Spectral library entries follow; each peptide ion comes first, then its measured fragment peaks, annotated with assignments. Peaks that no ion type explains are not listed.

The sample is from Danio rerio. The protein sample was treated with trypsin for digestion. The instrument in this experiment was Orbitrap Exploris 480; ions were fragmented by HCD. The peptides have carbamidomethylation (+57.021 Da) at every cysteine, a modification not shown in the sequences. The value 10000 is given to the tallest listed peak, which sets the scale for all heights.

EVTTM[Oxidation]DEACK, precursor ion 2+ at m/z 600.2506
129.102(2402)(y1-H2O+) 130.087(1272)(y1-NH3+) 133.044(374)(imm C(cam)) 147.113(1815)(y1+) 175.106(966)(TT-CO internal) 185.093(959)(TT-H2O internal) 201.124(9492)(a2+) 203.103(10000)(TT internal) 211.108(1453)(b2-H2O+) 229.119(1821)(b2+)
249.093(397)(TM[Oxidation] internal) 263.071(345)(M[Oxidation]D internal) 290.120(335)(y2-NH3+) 307.144(2361)(y2+) 312.157(1450)(b3-H2O+) 378.182(1940)(y3+) 385.151(435)(y6++) 403.674(541)(y7-CH4SO++) 435.672(1350)(y7++) 477.190(768)(y8-H2O++)
486.195(755)(y8++) 489.216(486)(y4-H2O+) 507.225(1477)(y4+) 622.249(3970)(y5+) 705.288(1946)(y6-CH4SO+) 769.285(4792)(y6+) 806.332(2085)(y7-CH4SO+) 870.333(3054)(y7+) 907.384(4373)(y8-CH4SO+) 971.384(5571)(y8+)
Certainty: very high, 99%

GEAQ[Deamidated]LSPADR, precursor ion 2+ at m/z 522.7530
159.077(3793)(a2+) 173.092(1267)(EA-CO internal) 175.119(2673)(y1+) 187.072(6480)(b2+) 201.087(3043)(EA internal) 201.124(512)(LS internal) 258.109(2873)(b3+) 314.172(447)(AQ[Deamidated]L internal) 359.158(463)(a4+) 369.143(311)(b4-H2O+)
387.150(1023)(b4+) 441.208(938)(y4-NH3+) 458.234(5017)(y4+) 514.240(468)(parent-NH3++) 527.258(339)(y5-H2O+) 528.242(400)(y5-NH3+) 545.269(10000)(y5+) 640.347(380)(y6-H2O+) 658.352(8220)(y6+) 769.387(880)(y7-H2O+)
787.395(3633)(y7+) 858.430(4458)(y8+)
Certainty: very high, 99%

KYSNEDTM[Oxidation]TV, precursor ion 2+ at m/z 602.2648
118.086(4216)(y1+) 136.075(2397)(imm Y) 201.124(4688)(y2-H2O+) 219.135(10000)(y2+) 292.165(2244)(b2+) 348.159(3050)(y3-H2O+) 366.171(1737)(y3+) 379.198(1318)(b3+) 410.678(2258)(b7-H2O++) 419.684(1163)(b7++)
449.208(1344)(y4-H2O+) 484.198(1226)(b8-H2O++) 593.259(1613)(parent-H2O++) 622.282(2503)(b5+) 720.289(1239)(b6-NH3+) 737.310(6246)(b6+) 820.348(7402)(b7-H2O+) 838.357(5955)(b7+) 921.395(4397)(b8-CH4SO+) 985.395(5060)(b8+)
1068.432(1515)(b9-H2O+) 1086.443(1450)(b9+)
Certainty: very high, 99%

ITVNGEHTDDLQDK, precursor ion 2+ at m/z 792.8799
110.072(2636)(imm H) 129.102(5312)(y1-H2O+) 130.086(2674)(y1-NH3+) 147.113(5279)(y1+) 173.129(2256)(TV-CO internal) 187.145(4153)(a2+) 197.129(5557)(b2-H2O+) 201.124(1730)(TV internal) 215.140(7196)(b2+) 244.130(1339)(y2-H2O+)
262.139(6118)(y2+) 296.197(4164)(b3-H2O+) 315.170(1374)(TVN internal) 372.190(3741)(y3-H2O+) 373.175(2179)(y3-NH3+) 390.201(2150)(y3+) 486.229(1747)(y8++) 503.286(5744)(y4+) 579.261(2526)(y10++) 618.312(3554)(y5+)
627.773(3688)(y11-NH3++) 636.281(10000)(y11++) 677.310(2735)(y12-NH3++) 685.815(9135)(y12++) 727.336(1763)(y13-H2O++) 727.833(2396)(y13-NH3++) 733.345(4443)(y6+) 736.338(8482)(y13++) 751.379(2436)(b7+) 783.879(4333)(parent-H2O++)
784.369(6180)(parent-NH3++) 834.386(6408)(y7+) 971.447(8321)(y8+) 1082.467(5337)(b10+) 1100.500(1833)(y9+) 1157.517(7419)(y10+) 1195.580(3180)(b11+) 1254.545(2337)(y11-NH3+) 1271.553(8409)(y11+) 1323.635(2918)(b12+)
1370.632(4534)(y12+)
Certainty: very high, 99%

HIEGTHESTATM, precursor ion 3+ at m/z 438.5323
110.071(10000)(imm H) 150.058(7129)(y1+) 223.156(4770)(a2+) 251.107(1407)(y2+) 251.151(4944)(b2+) 338.164(2479)(b6++) 402.686(4061)(b7++) 446.203(2466)(b8++) 487.721(4619)(b9-H2O++) 496.725(1068)(b9++)
520.251(876)(b5-H2O+) 523.238(1353)(b10-H2O++) 538.260(923)(b5+) 675.320(1452)(b6+)
Certainty: very high, 99%

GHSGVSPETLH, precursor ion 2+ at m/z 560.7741
110.071(5016)(imm H) 156.077(10000)(y1+) 167.093(2705)(a2+) 195.088(9435)(b2+) 226.119(566)(SGV-H2O internal) 227.103(484)(PE internal) 244.129(1169)(SGV internal) 264.109(1031)(b3-H2O+) 269.162(1937)(y2+) 282.120(1980)(b3+)
310.142(710)(PET-H2O internal) 328.150(577)(PET internal) 331.161(512)(SGVS internal) 339.141(627)(b4+) 370.210(1121)(y3+) 410.214(822)(a5+) 438.211(900)(b5+) 507.229(580)(b6-H2O+) 525.241(1160)(b6+) 532.259(782)(y10++)
551.765(983)(parent-H2O++) 596.305(2410)(y5+) 683.335(1940)(y6+) 834.373(1055)(b9-H2O+) 839.431(1538)(y8+) 908.444(698)(y9-H2O+) 926.459(4066)(y9+) 947.459(753)(b10-H2O+) 965.483(694)(b10+)
Certainty: very high, 99%